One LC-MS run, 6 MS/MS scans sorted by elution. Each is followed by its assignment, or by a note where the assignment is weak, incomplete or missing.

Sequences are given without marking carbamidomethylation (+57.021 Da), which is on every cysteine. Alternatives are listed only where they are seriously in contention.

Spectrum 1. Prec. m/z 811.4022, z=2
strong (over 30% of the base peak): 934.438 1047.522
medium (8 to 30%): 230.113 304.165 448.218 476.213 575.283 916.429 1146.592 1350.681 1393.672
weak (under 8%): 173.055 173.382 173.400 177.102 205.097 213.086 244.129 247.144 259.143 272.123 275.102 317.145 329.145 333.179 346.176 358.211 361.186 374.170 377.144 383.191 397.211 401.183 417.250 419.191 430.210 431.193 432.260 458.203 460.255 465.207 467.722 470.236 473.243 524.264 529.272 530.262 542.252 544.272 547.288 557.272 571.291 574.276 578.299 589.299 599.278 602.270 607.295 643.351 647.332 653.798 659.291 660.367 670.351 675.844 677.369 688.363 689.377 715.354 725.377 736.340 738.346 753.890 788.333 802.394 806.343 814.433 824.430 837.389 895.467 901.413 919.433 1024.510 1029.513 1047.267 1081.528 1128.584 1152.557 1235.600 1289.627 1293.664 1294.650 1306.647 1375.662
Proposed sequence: DGVGFVLPTEHHGEK [firm, 99%]
Precursor mass error: +0.1 ppm
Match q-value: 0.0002
Ion assignments: 333.179 [y3 +GEK], 470.236 [y4 +H], 607.295 [y5 +H], 736.340 [y6 +E], 837.389 [y7 +T], 934.438 [y8 +P], 467.722 [y8^2], 1047.522 [y9 +L], 524.264 [y9^2], 1146.592 [y10 +V], 1293.664 [y11 +F], 647.332 [y11^2], 1350.681 [y12 +G], 675.844 [y12^2], 725.377 [y13^2 +V], 753.890 [y14^2 +G], 173.055 [b2 +DG], 272.123 [b3 +V], 329.145 [b4 +G], 476.213 [b5 +F], 575.283 [b6 +V], 688.363 [b7 +L], 1152.557 [b11], 1289.627 [b12 +H], 738.346 [b14^2 +GE], 916.429 [y8-H2O], 1029.513 [y9-H2O], 1128.584 [y10-H2O], 458.203 [b5-H2O], 557.272 [b6-H2O], 670.351 [b7-H2O], 244.129 [a3], 448.218 [a5], 547.288 [a6], 660.367 [a7], 802.394 [precursor-H2O^2], 177.102 [internal GF-CO], 205.097 [internal GF], 247.144 [internal FV], 304.165 [internal VGF], 361.186 [internal GVGF], 417.250 [internal GFVL], 465.207 [internal PTEH], 602.270 [internal PTEHH], 659.291 [internal PTEHHG]

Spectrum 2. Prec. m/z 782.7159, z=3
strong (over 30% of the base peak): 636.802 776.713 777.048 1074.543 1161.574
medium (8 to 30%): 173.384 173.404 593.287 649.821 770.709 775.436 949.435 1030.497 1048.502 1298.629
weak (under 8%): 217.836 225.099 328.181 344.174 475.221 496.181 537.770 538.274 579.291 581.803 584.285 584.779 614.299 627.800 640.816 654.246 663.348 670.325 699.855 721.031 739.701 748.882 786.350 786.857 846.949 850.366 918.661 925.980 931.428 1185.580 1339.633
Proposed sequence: EGGDHGTPVVVHSPSDLASESLR [good, 90%]
Precursor mass error: +0.5 ppm
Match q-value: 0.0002
Ion assignments: 775.436 [y7], 1074.543 [y10 +PSD], 537.770 [y10^2], 1161.574 [y11 +S], 1298.629 [y12 +H], 649.821 [y12^2], 748.882 [y14^2 +VV], 846.949 [y16^2 +PV], 925.980 [y18^2 +GT], 739.701 [y22^3], 496.181 [b5], 654.246 [b7 +GT], 850.366 [b9 +PV], 949.435 [b10 +V], 475.221 [b10^2], 1048.502 [b11 +V], 1185.580 [b12 +H], 593.287 [b12^2], 636.802 [b13^2 +S], 786.350 [b16^2 +PSD], 640.816 [y12-H2O^2], 931.428 [b10-H2O], 1030.497 [b11-H2O], 584.285 [b12-H2O^2], 627.800 [b13-H2O^2], 776.713 [precursor-H2O^3], 777.048 [precursor-NH3^3], 225.099 [internal HS], 538.274 [y10^2+i], 786.857 [b16^2+i]

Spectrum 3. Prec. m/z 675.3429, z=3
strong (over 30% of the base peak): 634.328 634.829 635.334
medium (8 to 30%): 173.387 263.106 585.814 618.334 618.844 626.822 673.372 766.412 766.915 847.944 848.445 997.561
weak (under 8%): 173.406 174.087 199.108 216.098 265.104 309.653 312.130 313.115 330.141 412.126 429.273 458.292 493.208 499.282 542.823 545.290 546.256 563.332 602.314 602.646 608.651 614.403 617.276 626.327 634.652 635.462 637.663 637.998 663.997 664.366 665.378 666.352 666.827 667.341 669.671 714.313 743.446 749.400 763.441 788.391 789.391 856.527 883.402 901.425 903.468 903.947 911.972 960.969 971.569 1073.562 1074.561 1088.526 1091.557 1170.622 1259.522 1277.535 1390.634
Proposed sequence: NSQYWGYKPHVSGVVFR [firm, 99%]
Precursor mass error: +0.2 ppm
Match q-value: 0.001
Ion assignments: 763.441 [y7], 997.561 [y9 +PH], 499.282 [y9^2], 563.332 [y10^2 +K], 673.372 [y12^2 +GY], 766.412 [y13^2 +W], 847.944 [y14^2 +Y], 911.972 [y15^2 +Q], 330.141 [b3 +NSQ], 493.208 [b4 +Y], 903.468 [y15-NH3^2], 312.130 [b3-H2O], 313.115 [b3-NH3], 174.087 [a2], 669.671 [precursor-NH3^3], 766.915 [y13^2+i], 848.445 [y14^2+i]

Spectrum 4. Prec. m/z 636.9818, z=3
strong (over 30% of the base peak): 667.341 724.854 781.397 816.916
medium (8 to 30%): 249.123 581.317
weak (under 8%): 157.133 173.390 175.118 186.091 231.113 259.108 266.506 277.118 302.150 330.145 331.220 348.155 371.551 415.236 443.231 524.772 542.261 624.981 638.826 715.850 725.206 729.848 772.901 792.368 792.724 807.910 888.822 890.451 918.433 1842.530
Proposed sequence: EFAIDGDLLTTSEADRR [firm, 99%]
Precursor mass error: +0.6 ppm
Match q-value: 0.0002
Ion assignments: 175.118 [y1 +R], 331.220 [y2 +R], 524.772 [y9^2], 581.317 [y10^2 +L], 638.826 [y11^2 +D], 667.341 [y12^2 +G], 724.854 [y13^2 +D], 781.397 [y14^2 +I], 816.916 [y15^2 +A], 890.451 [y16^2 +F], 277.118 [b2 +EF], 348.155 [b3 +A], 918.433 [y8-NH3], 715.850 [y13-H2O^2], 807.910 [y15-H2O^2], 259.108 [b2-H2O], 330.145 [b3-H2O], 443.231 [b4-H2O], 249.123 [a2]

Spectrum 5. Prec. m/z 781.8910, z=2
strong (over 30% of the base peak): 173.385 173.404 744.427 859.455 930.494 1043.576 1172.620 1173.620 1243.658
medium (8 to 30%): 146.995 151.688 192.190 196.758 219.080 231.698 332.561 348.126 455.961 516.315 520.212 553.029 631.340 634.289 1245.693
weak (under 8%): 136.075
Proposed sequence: ATM(+15.99)AELADLDVIER [firm, 99%]
Precursor mass error: +1.1 ppm
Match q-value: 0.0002
Ion assignments: 516.315 [y4], 631.340 [y5 +D], 744.427 [y6 +L], 859.455 [y7 +D], 930.494 [y8 +A], 1043.576 [y9 +L], 1172.620 [y10 +E], 1243.658 [y11 +A], 520.212 [b5], 219.080 [internal M(+15.99)A], 348.126 [internal M(+15.99)AE]

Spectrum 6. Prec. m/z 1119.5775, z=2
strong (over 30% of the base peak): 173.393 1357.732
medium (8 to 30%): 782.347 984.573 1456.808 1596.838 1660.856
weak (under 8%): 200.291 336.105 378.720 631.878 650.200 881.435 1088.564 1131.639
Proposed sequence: VAIYMGM(+15.99)VPEFPIALLACAR [fair, 75%] / VAIYM(+15.99)GMVPEFPIALLACAR [speculative, 15%]
Ion assignments for the leading candidate: 984.573 [y9], 1131.639 [y10 +F], 1357.732 [y12 +PE], 1456.808 [y13 +V], 1660.856 [y15 +GM(+15.99)], 782.347 [b7], 881.435 [b8 +V], 336.105 [internal MGM(+15.99)]

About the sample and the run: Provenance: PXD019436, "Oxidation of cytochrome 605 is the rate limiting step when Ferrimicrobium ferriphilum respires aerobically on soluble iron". The sample analysed here came from Ferrimicrobium acidiphilum DSM 19497. Sample conditions: run type: fraction series; strain: DSM 19497; material: cells; fraction: basic reverse phase fraction 07. The proteins had been digested by trypsin. Setup: Orbitrap Fusion, HCD.